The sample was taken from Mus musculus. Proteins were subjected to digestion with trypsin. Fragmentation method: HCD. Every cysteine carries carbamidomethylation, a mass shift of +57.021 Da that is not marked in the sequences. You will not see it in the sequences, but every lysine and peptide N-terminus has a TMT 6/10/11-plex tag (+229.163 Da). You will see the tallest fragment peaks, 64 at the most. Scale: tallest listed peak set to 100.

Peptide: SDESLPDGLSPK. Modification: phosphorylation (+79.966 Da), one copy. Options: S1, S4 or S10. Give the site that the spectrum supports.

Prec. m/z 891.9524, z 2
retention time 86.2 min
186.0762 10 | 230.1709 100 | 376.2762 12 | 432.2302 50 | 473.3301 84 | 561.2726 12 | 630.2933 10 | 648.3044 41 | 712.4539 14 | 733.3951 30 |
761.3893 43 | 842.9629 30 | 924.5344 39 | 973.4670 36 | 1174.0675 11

Putting the modification on S10 matches b4 at 648.3044, b5 at 761.3893 and b7 at 973.4670; putting it on S4 does not. Compatible with b2 at 432.2302, b4 at 648.3044 and b5 at 761.3893: S10. Not compatible: S1. The modification resides on S10; written in full, SDESLPDGLS[Phospho]PK.

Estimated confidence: very strong, 99%
Peak identities: 376.2762 -> y1, 473.3301 -> y2, 432.2302 -> b2, 561.2726 -> b3, 648.3044 -> b4, 761.3893 -> b5, 973.4670 -> b7, 712.4539 -> y5-H3PO4, 924.5344 -> y7-H3PO4, 630.2933 -> b4-H2O, 733.3951 -> a5, 842.9629 -> parent-H3PO4++, 230.1709 -> intact tag